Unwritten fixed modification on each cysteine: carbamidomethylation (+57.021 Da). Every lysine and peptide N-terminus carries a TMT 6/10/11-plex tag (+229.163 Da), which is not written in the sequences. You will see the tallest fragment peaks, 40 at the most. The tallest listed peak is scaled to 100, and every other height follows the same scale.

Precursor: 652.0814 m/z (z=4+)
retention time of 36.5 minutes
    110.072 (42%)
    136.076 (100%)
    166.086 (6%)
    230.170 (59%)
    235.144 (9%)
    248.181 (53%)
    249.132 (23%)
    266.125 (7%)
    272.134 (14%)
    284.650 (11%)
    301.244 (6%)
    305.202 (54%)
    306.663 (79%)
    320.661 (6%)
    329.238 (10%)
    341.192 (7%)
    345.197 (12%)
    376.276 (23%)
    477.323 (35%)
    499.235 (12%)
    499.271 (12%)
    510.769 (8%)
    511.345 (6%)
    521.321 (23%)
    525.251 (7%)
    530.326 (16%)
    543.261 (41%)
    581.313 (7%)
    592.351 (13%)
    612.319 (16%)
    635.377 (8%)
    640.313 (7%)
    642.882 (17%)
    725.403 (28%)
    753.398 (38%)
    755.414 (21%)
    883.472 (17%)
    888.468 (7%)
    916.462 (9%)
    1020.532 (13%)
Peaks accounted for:
y(1)+ +K: 376.276
y(2)+ +T: 477.323
y(3)+ +D: 592.351
y(4)+ +Y: 755.414
y(5)+ +Q: 883.472
y(6)+ +H: 1020.532
y(6)++: 510.769
b(1)+ +D: 345.197
b(3)-H2O+: 543.261
b(4)-H2O+: 640.313
b(5)-H2O+: 753.398
b(6)-H2O+: 916.462
int(HQ): 266.125
imm. H: 110.072
imm. Y: 136.076
cleaved tag: 230.170
Possible identities:
1. DDTPIYVMGINHHQYDTK (prob. 90%)
Mods: only the fixed ones | Formula: C110[13C]8H179N27[15N]2O35S | Precursor error: -3.2 ppm | Explained intensity: 50% | Bonds covered: 7 of 17 | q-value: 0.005 | Observed mass: 2604.296 Da

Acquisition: Organism of origin: Plasmodium falciparum. Sample details: run type: fraction series; material: live cells; treatment: SC83288 dose series and vehicle (DMSO); thermal challenge temperature: 37 °C; TMT channels: 10-point SC83288 concentration range and DMSO; fraction: 8. For digestion, trypsin was used. Peptides were fragmented with HCD and the spectra were recorded on Q Exactive.